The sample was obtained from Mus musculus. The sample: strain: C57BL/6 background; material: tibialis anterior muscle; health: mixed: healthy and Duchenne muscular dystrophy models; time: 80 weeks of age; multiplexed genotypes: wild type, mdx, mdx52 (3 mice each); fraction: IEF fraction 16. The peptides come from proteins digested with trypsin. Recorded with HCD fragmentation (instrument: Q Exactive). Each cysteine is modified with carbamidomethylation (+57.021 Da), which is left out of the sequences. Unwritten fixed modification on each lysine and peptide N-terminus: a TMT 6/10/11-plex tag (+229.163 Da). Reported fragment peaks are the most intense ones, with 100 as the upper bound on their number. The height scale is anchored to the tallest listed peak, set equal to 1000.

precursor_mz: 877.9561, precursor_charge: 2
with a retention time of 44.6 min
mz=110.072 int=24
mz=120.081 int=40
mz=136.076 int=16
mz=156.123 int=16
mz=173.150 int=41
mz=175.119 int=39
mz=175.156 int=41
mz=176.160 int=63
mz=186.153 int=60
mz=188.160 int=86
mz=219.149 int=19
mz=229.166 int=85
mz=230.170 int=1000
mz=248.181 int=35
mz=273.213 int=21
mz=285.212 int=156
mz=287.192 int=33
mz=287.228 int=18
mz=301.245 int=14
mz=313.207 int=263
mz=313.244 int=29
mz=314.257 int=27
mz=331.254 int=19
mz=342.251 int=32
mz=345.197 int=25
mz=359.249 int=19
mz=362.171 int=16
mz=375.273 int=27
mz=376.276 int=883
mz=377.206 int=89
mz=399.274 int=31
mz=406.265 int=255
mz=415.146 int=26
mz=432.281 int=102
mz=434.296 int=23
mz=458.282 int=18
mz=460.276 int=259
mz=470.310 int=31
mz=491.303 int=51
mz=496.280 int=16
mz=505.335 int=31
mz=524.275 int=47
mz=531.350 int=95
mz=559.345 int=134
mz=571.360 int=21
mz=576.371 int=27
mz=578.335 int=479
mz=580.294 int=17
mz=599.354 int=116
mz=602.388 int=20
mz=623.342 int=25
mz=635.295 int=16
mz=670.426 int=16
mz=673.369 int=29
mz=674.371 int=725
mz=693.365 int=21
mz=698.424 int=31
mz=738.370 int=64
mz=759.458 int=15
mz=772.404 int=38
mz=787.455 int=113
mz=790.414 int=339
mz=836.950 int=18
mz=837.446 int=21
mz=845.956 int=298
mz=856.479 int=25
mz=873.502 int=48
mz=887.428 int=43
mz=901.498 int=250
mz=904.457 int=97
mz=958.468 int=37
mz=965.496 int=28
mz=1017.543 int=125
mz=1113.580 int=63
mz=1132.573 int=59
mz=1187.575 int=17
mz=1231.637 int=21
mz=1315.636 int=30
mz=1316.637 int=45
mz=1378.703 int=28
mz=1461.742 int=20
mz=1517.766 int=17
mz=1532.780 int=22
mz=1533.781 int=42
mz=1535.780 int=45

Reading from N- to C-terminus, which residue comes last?
K, lysine.

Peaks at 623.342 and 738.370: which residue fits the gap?
Observed 115.028, residue mass 115.027, matched to aspartate (D).

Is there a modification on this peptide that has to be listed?
Yes - oxidation on M1.

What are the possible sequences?
1. M[+15.9949]FVDLNPDSDK: high

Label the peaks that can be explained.
mz,ion
376.276,y1
491.303,y2
578.335,y3
693.365,y4
790.414,y5
904.457,y6
1017.543,y7
1132.573,y8
1231.637,y9
1378.703,y10
377.206,b1
524.275,b2
623.342,b3
738.370,b4
965.496,b6
359.249,y1-NH3
772.404,y5-H2O
887.428,y6-NH3
460.276,b2-CH4SO
559.345,b3-CH4SO
674.371,b4-CH4SO
787.455,b5-CH4SO
901.498,b6-CH4SO
1113.580,b8-CH4SO
1315.636,b10-CH4SO
496.280,a2
845.956,p-CH4SO^2+
362.171,internal-FVD
415.146,internal-PDSD
120.081,imm(F)
230.170,whole tag
1316.637,b10-CH4SO 13C

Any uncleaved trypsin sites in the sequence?
Missed sites: 0.

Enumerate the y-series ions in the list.
y1, y2, y3, y4, y5, y6, y7, y8, y9 and y10.